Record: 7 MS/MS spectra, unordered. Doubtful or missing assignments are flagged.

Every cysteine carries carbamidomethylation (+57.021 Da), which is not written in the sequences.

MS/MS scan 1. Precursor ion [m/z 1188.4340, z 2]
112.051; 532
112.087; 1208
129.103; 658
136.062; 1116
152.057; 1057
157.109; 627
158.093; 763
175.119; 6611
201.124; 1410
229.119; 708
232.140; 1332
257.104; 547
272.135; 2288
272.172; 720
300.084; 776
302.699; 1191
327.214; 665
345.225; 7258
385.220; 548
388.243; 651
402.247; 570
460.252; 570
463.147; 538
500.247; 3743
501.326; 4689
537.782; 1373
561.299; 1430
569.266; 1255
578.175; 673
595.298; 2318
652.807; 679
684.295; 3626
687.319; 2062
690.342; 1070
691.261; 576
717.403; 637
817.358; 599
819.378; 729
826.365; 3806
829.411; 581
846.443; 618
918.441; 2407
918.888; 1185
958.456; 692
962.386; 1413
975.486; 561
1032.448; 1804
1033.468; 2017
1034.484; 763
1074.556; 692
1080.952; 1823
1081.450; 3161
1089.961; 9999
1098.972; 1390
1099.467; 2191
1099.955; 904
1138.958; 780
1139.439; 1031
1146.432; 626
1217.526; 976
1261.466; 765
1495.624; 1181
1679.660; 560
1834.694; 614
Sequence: RDLDS(ph)DYDS(ph)DDVEETDIGR as its M+1 isotope
Conf.: 99%
Runners-up: none
Protein: Small nucleolar ribonucleoprotein complex subunit Utp14 (NCU07058, Q7S5V9)
Interpreted peaks:
112.09 imm. R-17
157.11 y1-18
158.09 y1-17
175.12 y1
232.14 y2
272.14 b2
327.21 y3-18
345.23 y3
385.22 b3
460.25 y4
500.25 b4
561.30 y5
569.27 b5-98
684.30 b6-98
690.34 y6
819.38 y7
962.39 b8-98
1217.53 y11-98
1495.62 y13-98

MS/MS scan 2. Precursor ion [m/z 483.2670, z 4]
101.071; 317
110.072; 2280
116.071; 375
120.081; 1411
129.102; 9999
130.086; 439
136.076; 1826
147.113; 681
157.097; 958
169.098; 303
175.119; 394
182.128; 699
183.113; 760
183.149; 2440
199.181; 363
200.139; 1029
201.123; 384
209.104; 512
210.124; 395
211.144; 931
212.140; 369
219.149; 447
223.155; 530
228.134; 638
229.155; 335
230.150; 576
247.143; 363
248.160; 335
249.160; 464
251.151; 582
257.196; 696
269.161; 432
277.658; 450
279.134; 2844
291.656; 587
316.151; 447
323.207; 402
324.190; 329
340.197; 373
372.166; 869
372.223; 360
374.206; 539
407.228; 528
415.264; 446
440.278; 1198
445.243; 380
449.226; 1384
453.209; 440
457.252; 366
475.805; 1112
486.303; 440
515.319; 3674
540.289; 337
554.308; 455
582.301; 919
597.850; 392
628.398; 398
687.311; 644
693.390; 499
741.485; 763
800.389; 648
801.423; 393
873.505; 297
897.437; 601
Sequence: GVPLYAHISDLAGTKKPY
Conf.: 70%
Runners-up: none of these - 30%
Interpreted peaks:
110.07 imm. H
129.10 a2
136.08 imm. Y
157.10 b2
279.13 y2
316.15 ISD internal
372.17 YAH internal
374.21 y7-17^2+
407.23 y3
415.26 GTKK internal
445.24 PLYA internal
453.21 HISD internal
540.29 y10^2+
582.30 PLYAH internal
693.39 y6

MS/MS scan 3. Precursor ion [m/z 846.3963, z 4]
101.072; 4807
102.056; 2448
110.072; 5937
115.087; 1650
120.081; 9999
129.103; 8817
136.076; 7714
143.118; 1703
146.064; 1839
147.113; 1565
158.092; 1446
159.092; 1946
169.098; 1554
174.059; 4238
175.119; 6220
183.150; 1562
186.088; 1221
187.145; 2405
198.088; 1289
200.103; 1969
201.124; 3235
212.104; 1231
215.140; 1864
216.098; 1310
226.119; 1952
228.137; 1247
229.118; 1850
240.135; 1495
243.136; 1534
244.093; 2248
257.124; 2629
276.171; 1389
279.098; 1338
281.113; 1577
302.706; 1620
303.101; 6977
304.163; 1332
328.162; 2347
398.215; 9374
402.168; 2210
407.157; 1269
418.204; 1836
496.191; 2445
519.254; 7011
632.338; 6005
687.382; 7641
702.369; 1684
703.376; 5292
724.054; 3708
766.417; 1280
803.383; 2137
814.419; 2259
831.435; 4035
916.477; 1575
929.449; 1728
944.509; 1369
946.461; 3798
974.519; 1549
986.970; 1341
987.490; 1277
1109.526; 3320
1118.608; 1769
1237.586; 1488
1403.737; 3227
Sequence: ARTS(ph)PPLLANWAHFTNN(deam)TAQYDQAITNER as its M+1 isotope
Conf.: 55%
Runners-up: ARTS(ph)PPLLANWAHFTN(deam)NTAQYDQAITNER as its M+1 isotope - 15%; ARTS(ph)PPLLAN(deam)WAHFTNNTAQYDQAITNER as its M+1 isotope - 15%; none of these - 15%
Protein: Pseudouridine synthase TruD/Pus7 (NCU06428, Q7RYY7)
Interpreted peaks for the first candidate:
101.07 imm. Q
102.06 imm. E
110.07 imm. H
120.08 imm. F
136.08 imm. Y
158.09 y1-17
159.09 imm. W
175.12 y1
186.09 AN internal
187.15 IT-28 internal
198.09 TN-18 internal
200.10 AQ internal
215.14 IT internal
216.10 TN internal
244.09 DQ internal
279.10 YD internal
304.16 y2
398.22 b4-98
407.16 QYD internal
418.20 y3
496.19 b4
519.25 y4
632.34 y5
703.38 y6
803.38 b7
831.44 y7
916.48 b8
929.45 b16^2+
946.46 y8
1109.53 y9
1237.59 y10

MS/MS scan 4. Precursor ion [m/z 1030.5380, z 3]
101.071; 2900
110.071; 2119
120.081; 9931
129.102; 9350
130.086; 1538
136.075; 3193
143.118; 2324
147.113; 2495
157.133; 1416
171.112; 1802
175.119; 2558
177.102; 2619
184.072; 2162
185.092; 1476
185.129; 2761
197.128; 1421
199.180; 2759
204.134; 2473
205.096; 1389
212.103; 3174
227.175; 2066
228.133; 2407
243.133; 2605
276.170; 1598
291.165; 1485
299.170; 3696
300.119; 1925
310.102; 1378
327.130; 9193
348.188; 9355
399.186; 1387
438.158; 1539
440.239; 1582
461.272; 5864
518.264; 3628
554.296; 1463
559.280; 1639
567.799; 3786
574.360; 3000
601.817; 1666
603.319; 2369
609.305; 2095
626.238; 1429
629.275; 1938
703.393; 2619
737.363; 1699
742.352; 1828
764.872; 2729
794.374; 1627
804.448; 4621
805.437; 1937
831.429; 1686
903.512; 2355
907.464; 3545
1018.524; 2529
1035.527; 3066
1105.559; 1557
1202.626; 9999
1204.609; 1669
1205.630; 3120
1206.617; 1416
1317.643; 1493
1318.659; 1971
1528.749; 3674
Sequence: GFFKEQGIQVALLEPNDPSDVTEIIGSGK as its M+1 isotope
Conf.: 99%
Runners-up: none
Protein: 4-amino-5-hydroxymethyl-2-methylpyrimidine phosphate synthase (nmt-1, A7UXC1)
Interpreted peaks:
101.07 imm. Q
120.08 imm. F
129.10 y1-18
130.09 y1-17
143.12 GI-28 internal
147.11 y1
157.13 AL-28 internal
171.11 GI internal
177.10 a2
185.09 PS internal
185.13 AL internal
199.18 LL-28 internal
204.13 y2
205.10 b2
212.10 PN internal
227.18 LL internal
228.13 QV internal
243.13 LE internal
276.17 FK internal
291.17 y3
299.17 QGI internal
300.12 DPS internal
327.13 PND internal
348.19 y4
399.19 PSDV internal
461.27 y5
518.26 b9^2+
559.28 b10-17^2+
567.80 b10^2+
574.36 y6
601.82 y12^2+
603.32 b11^2+
609.31 b5
626.24 PNDPSD internal
629.28 PSDVTE internal
703.39 y7
737.36 b6
764.87 y15^2+
794.37 b7
804.45 y8
903.51 y9
907.46 b8
1018.52 y10
1035.53 b9
1105.56 y11
1202.63 y12
1205.63 b11
1317.64 y13
1528.75 y15

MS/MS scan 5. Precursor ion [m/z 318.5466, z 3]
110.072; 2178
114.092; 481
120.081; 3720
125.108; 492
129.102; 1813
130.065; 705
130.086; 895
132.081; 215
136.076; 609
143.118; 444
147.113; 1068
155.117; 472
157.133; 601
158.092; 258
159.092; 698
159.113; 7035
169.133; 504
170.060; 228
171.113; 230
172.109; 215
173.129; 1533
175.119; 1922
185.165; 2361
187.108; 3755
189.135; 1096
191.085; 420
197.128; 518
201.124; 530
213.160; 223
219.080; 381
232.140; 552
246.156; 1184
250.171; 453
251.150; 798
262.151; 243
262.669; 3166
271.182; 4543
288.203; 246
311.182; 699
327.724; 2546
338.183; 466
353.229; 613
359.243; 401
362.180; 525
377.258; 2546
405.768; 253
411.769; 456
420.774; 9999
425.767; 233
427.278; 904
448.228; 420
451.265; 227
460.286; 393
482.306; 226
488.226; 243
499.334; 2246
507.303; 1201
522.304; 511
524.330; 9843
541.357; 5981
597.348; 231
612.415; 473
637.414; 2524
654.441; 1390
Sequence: LSVIPVR(me)R
Conf.: 85%
Runners-up: none of these - 15%
Protein: Small ribosomal subunit protein uS5 (NCU06047, Q7S503)
Interpreted peaks:
158.09 y1-17
159.11 SV-28 internal
169.13 PV-28 internal
173.13 a2
175.12 y1
185.17 VI-28 internal
187.11 SV internal
197.13 PV internal
201.12 b2
213.16 VI internal
262.67 y4-17^2+
271.18 y4^2+
327.72 y5^2+
377.26 y6^2+
411.77 y7-18^2+
420.77 y7^2+
427.28 y3-17
524.33 y4-17
541.36 y4
637.41 y5-17
654.44 y5

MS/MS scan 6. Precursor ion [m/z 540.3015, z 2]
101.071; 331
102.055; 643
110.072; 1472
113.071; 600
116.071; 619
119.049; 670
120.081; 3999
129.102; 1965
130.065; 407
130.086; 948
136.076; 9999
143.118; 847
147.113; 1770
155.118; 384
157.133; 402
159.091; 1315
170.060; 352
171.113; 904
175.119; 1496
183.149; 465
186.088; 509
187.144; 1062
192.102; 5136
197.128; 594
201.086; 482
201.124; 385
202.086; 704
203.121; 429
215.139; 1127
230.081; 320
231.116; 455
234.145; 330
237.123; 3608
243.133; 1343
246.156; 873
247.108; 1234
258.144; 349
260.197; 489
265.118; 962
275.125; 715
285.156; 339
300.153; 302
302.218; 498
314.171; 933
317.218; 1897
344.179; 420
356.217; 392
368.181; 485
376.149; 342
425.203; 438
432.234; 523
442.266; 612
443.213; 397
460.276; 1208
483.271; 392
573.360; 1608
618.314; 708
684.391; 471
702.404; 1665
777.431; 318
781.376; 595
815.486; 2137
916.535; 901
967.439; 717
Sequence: YTLELE(me)GLK
Conf.: 90%
Runners-up: none
Protein: 60S ribosomal protein L27 (NCU01827, Q1K580)
Interpreted peaks:
102.06 imm. E
129.10 y1-18
130.09 y1-17
136.08 imm. Y
143.12 GL-28 internal
147.11 y1
171.11 GL internal
187.14 TL-28 internal
197.13 TL-18 internal
201.09 E(me)G internal
215.14 TL internal
237.12 a2
243.13 LE internal
247.11 b2-18
260.20 y2
265.12 b2
314.17 LE(me)G internal
317.22 y3
344.18 TLE internal
356.22 LEL internal
442.27 y4-18
443.21 ELE(me)G internal
460.28 y4
573.36 y5
684.39 y6-18
702.40 y6
815.49 y7
916.54 y8

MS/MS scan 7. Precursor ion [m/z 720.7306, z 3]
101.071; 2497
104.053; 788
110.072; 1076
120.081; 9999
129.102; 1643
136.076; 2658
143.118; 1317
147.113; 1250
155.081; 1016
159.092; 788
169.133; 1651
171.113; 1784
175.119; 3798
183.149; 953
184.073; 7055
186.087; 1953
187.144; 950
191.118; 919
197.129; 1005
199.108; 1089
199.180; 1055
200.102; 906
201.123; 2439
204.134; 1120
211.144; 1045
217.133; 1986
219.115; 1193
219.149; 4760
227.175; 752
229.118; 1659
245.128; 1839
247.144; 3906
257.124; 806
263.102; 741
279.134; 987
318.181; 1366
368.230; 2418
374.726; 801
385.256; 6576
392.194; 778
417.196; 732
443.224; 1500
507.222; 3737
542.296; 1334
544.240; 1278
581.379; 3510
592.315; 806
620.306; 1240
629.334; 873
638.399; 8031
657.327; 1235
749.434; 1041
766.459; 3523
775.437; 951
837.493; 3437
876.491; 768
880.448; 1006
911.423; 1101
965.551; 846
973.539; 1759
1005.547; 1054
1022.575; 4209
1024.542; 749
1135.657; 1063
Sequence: VFASPFFDLLGQAQGPVPLR as its M+1 isotope
Conf.: 90%
Runners-up: none
Interpreted peaks:
101.07 imm. Q
120.08 imm. F
143.12 LG-28 internal
155.08 GP internal
169.13 PV-28 internal
171.11 LG internal
175.12 y1
183.15 PL-28 internal
186.09 GQ internal
191.12 FA-28 internal
197.13 PV internal
199.18 LL-28 internal
200.10 QA internal
201.12 DL-28 internal
211.14 PL internal
217.13 PF-28 internal
219.12 FA internal
219.15 a2
227.18 LL internal
229.12 DL internal
245.13 PF internal
247.14 b2
257.12 GQA internal
263.10 FD internal
318.18 b3
368.23 y3-17
385.26 y3
392.19 PFF internal
507.22 PFFD internal
581.38 y5
620.31 PFFDL internal
638.40 y6
749.43 y7-17
766.46 y7
837.49 y8
911.42 b8
965.55 y9
1005.55 y10-17
1022.58 y10
1135.66 y11

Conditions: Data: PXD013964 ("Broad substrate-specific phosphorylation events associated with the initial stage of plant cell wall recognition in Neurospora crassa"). Biological source: Neurospora crassa. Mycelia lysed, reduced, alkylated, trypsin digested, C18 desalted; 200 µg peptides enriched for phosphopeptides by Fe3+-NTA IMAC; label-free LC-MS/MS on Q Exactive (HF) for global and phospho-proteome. Enzyme used for proteolysis: trypsin.